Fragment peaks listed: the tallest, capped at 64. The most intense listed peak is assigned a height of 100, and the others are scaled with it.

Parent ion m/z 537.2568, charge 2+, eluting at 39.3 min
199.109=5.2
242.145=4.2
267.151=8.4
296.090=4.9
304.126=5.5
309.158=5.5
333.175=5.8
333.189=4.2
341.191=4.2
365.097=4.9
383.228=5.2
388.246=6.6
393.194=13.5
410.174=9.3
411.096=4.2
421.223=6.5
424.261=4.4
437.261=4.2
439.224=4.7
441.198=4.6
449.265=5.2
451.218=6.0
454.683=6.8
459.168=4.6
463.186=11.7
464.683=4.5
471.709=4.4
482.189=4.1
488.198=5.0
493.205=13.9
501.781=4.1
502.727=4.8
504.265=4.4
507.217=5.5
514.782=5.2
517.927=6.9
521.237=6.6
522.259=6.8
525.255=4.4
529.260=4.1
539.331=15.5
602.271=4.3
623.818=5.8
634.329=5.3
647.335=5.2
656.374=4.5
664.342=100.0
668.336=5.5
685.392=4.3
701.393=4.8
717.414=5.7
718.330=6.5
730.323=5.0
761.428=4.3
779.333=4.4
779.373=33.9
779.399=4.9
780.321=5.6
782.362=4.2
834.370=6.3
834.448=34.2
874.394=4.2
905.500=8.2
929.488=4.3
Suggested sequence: FFDPQTYR, 0.85; other, 0.15
Modified residues: none | Chemical formula: C51H68N12O14 | Precursor mass error: +1.2 ppm | Matched intensity: 33% | Bonds covered: 4 of 7 | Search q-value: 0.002 | From protein: Proline iminopeptidase (EDS130_LOCUS36820, A0A816DWI2) | Location: 68-75
Assigned peaks:
199.109=5.2 (?)
242.145=4.2 (?)
267.151=8.4 (a2)
296.090=4.9 (?)
304.126=5.5 (?)
309.158=5.5 (?)
333.175=5.8 (?)
333.189=4.2 (?)
341.191=4.2 (?)
365.097=4.9 (?)
383.228=5.2 (?)
388.246=6.6 (?)
393.194=13.5 (?)
410.174=9.3 (b3)
411.096=4.2 (?)
421.223=6.5 (y3-H2O)
424.261=4.4 (?)
437.261=4.2 (?)
439.224=4.7 (y3)
441.198=4.6 (?)
449.265=5.2 (?)
451.218=6.0 (?)
454.683=6.8 (?)
459.168=4.6 (?)
463.186=11.7 (?)
464.683=4.5 (?)
471.709=4.4 (?)
482.189=4.1 (?)
488.198=5.0 (?)
493.205=13.9 (?)
501.781=4.1 (?)
502.727=4.8 (?)
504.265=4.4 (?)
507.217=5.5 (b4)
514.782=5.2 (?)
517.927=6.9 (?)
521.237=6.6 (?)
522.259=6.8 (?)
525.255=4.4 (?)
529.260=4.1 (?)
539.331=15.5 (?)
602.271=4.3 (?)
623.818=5.8 (?)
634.329=5.3 (?)
647.335=5.2 (?)
656.374=4.5 (?)
664.342=100.0 (y5)
668.336=5.5 (?)
685.392=4.3 (?)
701.393=4.8 (?)
717.414=5.7 (?)
718.330=6.5 (b6-H2O)
730.323=5.0 (?)
761.428=4.3 (?)
779.333=4.4 (?)
779.373=33.9 (y6)
779.399=4.9 (?)
780.321=5.6 (?)
782.362=4.2 (?)
834.370=6.3 (?)
834.448=34.2 (?)
874.394=4.2 (?)
905.500=8.2 (?)
929.488=4.3 (?)

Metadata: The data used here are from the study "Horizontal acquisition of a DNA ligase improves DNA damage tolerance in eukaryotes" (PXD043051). The sample was sourced from Adineta vaga. Experimental condition: material: whole animal soluble protein extract. The protease used was trypsin. Data acquired on timsTOF Pro.